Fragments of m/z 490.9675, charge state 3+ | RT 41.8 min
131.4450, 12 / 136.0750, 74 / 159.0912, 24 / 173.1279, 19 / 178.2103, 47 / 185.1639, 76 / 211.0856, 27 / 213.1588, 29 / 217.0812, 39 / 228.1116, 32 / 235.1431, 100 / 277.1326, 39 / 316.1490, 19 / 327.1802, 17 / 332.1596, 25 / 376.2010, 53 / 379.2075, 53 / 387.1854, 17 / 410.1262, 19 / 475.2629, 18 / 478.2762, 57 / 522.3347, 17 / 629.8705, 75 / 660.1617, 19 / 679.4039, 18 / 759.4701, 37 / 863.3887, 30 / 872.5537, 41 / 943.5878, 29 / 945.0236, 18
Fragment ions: 185.1639 [a2] | 629.8705 [y11^2] | 872.5537 [y7] | 759.4701 [y6] | 213.1588 [b2] | 943.5878 [y8] | 316.1490 [int VSE] | 679.4039 [y12^2] | 387.1854 [int SEVA]
Potential peptides:
1. IVSEVAIILRTEK (probable)
Modifications: none | Formula: C66H119N17O20 | Mass error: -0.7 ppm | Bond coverage: 5 of 12 | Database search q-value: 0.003 | Protein match: Glycerol-3-phosphate dehydrogenase (MSMEG_1736, A0QT70) | Position in protein: 275-287 | Precursor neutral mass: 1469.881 Da

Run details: The sample under study is from Mycolicibacterium smegmatis. Digest: trypsin. MS instrument: Orbitrap Fusion Lumos | fragmentation: HCD.